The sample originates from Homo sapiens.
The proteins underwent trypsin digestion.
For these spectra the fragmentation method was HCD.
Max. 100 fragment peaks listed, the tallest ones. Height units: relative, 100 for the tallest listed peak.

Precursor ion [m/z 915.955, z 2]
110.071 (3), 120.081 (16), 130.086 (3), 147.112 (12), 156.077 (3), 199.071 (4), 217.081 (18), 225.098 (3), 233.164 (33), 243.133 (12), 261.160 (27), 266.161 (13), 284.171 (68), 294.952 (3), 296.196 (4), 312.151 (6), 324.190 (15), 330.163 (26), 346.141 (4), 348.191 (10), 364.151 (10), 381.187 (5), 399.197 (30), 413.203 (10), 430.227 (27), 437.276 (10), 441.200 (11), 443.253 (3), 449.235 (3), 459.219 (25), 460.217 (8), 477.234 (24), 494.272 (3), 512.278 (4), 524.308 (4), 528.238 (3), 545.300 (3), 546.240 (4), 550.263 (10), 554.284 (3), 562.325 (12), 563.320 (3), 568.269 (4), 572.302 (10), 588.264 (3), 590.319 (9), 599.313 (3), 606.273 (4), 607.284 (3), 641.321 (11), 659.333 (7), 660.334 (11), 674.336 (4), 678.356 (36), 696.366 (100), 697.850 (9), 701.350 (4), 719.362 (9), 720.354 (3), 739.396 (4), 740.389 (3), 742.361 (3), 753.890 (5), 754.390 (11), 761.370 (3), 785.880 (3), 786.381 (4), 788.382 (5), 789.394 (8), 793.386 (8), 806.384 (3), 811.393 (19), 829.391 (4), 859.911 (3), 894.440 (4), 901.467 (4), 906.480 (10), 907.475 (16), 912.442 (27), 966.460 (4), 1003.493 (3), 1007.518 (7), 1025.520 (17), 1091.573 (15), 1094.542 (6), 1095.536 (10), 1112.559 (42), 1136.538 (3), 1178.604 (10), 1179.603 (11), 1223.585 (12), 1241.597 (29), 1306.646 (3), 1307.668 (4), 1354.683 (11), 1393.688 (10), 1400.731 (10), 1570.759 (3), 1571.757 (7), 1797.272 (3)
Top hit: LFSELESLTDPSLN[+0.9840]HK (high, 99%)
Chemical formula: C81H127N19O29
Cleavages seen: 14 of 15
Protein: Rap guanine nucleotide exchange factor 5 (RAPGEF5, Q92565)
Protein's organism: Homo sapiens
Measured neutral mass: 1829.895 Da
Residues whose order the peaks leave open: L1-F2
Marked peaks:
mz,ion
696.37,y6+
284.17,y2+
1112.56,y10+
678.36,y6-H2O+
233.16,a2+
399.20,y3+
1241.60,y11+
912.44,y8+
261.16,b2+
330.16,int SEL
459.22,b4-H2O+
477.23,b4+
811.39,y7+
217.08,int SE
1025.52,y9+
120.08,immonium F
266.16,y2-H2O+
562.33,a5+
1223.59,y11-H2O+
243.13,int EL
147.11,y1+
1354.68,y12+
1095.54,y10-NH3+
413.20,int DPSL
348.19,b3+
572.30,b5-H2O+
364.15,int FSE
550.26,int PSLN[+0.9840]H
719.36,b6+
590.32,b5+
793.39,y7-H2O+
1007.52,y9-H2O+
1094.54,y10-H2O+
788.38,b7-H2O+
381.19,y3-H2O+
512.28,y4+
701.35,b6-H2O+
346.14,int FSE-H2O
901.47,b8-H2O+
894.44,y8-H2O+
199.07,int SE-H2O
786.38,y14++ iso1
785.88,y14++
742.36,y13++
130.09,y1-NH3+
494.27,y4-H2O+
1570.76,y14+
449.24,a4+
110.07,immonium H
599.31,y5+
806.38,b7+